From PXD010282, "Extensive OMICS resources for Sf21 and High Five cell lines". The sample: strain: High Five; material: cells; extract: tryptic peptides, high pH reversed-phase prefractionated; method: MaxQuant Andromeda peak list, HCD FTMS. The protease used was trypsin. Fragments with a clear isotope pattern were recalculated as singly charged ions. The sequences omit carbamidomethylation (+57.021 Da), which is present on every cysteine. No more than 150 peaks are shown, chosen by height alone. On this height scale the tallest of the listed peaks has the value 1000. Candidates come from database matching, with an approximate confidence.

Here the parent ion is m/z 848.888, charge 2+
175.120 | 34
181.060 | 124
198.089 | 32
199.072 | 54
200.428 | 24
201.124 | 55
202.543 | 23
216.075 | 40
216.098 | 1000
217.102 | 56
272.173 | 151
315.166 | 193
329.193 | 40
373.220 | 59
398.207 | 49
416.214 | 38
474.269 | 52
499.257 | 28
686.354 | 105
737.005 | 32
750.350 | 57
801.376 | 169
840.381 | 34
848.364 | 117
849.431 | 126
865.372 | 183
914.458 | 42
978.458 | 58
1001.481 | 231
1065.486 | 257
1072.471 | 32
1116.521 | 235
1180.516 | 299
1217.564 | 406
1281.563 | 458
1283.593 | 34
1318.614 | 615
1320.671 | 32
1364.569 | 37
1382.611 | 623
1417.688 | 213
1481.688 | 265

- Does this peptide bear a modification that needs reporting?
  Yes, namely oxidation on M10.

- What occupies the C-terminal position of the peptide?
  Arginine, written R.

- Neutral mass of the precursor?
  1695.761 Da [(m/z − 1.00728) × 2].

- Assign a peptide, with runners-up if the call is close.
  SQVTTDSLDM(ox)ETTPR
P(correct): 99%

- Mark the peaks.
  m/z 175.120: y1
m/z 198.089: b2-H2O
m/z 199.072: b2-NH3
m/z 201.124: internal-VT
m/z 216.098: b2
m/z 217.102: b2 M+1
m/z 272.173: y2
m/z 315.166: b3
m/z 373.220: y3
m/z 398.207: b4-H2O
m/z 416.214: b4
m/z 474.269: y4
m/z 499.257: b5-H2O
m/z 750.350: y6
m/z 801.376: y7-CH4SO
m/z 840.381: prec-NH3 2+
m/z 865.372: y7
m/z 914.458: y8-CH4SO
m/z 978.458: y8
m/z 1065.486: y9
m/z 1116.521: y10-CH4SO
m/z 1180.516: y10
m/z 1217.564: y11-CH4SO
m/z 1281.563: y11
m/z 1318.614: y12-CH4SO
m/z 1382.611: y12
m/z 1417.688: y13-CH4SO
m/z 1481.688: y13

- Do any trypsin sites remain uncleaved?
  It has none.

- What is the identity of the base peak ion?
  m/z: 216.098 | Ion: b2 | Description: the first 2 residues (SQ), charge 1+